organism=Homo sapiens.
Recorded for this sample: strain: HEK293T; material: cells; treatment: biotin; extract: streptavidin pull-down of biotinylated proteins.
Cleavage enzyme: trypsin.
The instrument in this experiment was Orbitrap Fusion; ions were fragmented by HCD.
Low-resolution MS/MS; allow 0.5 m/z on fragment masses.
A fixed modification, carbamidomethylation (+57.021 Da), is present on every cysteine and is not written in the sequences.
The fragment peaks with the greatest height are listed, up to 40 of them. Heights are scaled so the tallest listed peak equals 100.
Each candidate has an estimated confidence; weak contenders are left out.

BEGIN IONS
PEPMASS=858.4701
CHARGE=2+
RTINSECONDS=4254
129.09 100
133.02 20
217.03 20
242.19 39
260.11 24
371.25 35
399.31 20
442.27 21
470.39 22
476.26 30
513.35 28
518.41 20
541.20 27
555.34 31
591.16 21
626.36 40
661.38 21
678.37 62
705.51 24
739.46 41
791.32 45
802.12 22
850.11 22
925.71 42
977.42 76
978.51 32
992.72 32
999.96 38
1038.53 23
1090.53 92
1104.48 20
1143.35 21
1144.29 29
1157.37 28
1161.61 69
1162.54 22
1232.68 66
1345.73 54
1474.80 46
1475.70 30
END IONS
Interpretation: LKELAALWLSDNQSK
How sure: very high, 99%
PTMs: none | Chemical formula: C77H126N20O24 | Monoisotopic mass: 1714.9254 Da | Precursor error: +0.2 ppm | Explained intensity: 71% | Bonds covered: 11 of 14 | Taxon: Homo sapiens | Observed mass: 1714.926 Da
Interpreted peaks:
- 129.09: y1-H2O
- 242.19: b2
- 371.25: b3
- 476.26: y4
- 555.34: b5
- 591.16: y5
- 626.36: b6
- 661.38: y6-NH3
- 678.37: y6
- 739.46: b7
- 791.32: y7
- 802.12: y14²⁺
- 925.71: b8
- 977.42: y8
- 978.51: y8 M+1
- 1038.53: b9
- 1090.53: y9
- 1161.61: y10
- 1162.54: y10 M+1
- 1232.68: y11
- 1345.73: y12
- 1474.80: y13
- 1475.70: y13 M+1